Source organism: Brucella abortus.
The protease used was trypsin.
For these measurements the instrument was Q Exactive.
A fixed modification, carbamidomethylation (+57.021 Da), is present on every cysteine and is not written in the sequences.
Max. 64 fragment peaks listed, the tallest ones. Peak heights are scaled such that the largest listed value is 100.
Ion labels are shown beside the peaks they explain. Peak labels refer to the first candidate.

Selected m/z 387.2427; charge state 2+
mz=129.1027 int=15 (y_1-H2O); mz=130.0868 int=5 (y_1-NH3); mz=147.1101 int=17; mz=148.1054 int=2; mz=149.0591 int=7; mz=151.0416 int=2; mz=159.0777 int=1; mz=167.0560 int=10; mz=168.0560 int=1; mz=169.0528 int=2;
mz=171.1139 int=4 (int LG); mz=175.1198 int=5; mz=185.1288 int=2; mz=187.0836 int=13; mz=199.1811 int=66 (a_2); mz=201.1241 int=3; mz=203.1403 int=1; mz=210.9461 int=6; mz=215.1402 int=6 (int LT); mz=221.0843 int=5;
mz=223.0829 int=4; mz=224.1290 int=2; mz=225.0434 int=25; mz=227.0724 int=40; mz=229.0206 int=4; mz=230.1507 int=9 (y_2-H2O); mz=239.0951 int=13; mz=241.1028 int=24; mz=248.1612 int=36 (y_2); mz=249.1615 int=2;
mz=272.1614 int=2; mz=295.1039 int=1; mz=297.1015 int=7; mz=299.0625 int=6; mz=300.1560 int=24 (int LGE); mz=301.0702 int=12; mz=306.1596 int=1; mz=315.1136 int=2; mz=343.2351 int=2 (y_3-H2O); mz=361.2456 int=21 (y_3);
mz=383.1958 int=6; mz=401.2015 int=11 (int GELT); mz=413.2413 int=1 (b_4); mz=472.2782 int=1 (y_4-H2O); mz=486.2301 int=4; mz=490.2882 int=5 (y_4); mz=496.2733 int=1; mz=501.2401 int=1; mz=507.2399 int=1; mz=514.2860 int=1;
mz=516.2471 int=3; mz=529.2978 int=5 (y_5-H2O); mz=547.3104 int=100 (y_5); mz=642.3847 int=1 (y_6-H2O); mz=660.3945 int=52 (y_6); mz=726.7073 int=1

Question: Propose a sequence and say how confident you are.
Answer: LLGELTK - very high

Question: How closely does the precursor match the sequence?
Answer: The deviation from the calculated m/z of 387.2420 is +1.8 ppm.